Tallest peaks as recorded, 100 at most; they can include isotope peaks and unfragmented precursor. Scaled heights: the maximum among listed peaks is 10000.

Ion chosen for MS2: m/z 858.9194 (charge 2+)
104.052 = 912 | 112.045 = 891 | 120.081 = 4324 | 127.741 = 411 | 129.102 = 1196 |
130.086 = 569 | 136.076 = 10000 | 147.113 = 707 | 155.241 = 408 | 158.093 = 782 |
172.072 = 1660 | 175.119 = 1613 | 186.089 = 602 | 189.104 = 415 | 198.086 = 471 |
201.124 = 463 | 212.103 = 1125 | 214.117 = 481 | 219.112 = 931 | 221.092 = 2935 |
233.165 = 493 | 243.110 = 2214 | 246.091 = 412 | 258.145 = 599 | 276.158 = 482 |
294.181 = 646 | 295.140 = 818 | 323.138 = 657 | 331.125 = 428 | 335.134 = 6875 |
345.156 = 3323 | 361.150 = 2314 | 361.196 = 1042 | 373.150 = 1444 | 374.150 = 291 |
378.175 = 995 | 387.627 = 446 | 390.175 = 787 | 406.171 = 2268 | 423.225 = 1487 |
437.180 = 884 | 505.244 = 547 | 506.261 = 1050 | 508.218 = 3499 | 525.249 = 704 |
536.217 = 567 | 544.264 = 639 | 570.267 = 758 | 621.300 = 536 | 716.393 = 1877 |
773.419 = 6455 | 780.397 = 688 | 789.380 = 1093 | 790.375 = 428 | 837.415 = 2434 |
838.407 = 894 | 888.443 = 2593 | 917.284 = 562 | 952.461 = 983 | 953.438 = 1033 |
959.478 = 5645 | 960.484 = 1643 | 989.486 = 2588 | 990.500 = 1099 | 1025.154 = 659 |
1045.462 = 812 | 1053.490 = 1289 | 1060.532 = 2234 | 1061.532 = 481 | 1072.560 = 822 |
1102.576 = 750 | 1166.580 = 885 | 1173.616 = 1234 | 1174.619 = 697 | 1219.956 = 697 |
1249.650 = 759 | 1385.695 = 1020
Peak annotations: 959.478 -> y7; 960.484 -> y7+i; 175.119 -> y1; 1173.616 -> y9; 789.380 -> y5; 361.196 -> y2; 104.052 -> M immonium; 1072.560 -> y8; 158.093 -> y1-NH3; 1174.619 -> y9+i; 246.091 -> b2
Top candidate: MNSPNTLGINWQWR - probable
Modified residues: none
Calculated mass: 1715.8202 Da
Bonds covered: 7 of 13
Precursor neutral mass: 1715.824 Da
Order not fixed by the main ion series: M1-N2, S3-N5, G8-I9, N10-Q12

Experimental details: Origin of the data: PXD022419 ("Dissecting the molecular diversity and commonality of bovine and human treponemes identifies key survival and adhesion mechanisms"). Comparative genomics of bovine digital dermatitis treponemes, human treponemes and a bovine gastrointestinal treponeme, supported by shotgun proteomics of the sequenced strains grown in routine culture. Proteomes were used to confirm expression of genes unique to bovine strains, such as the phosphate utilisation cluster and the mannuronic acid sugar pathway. Conditions of this sample: organism: Treponema pedis; material: cell pellet. Enzymatic digestion was performed using trypsin. The measurements were made on Q Exactive.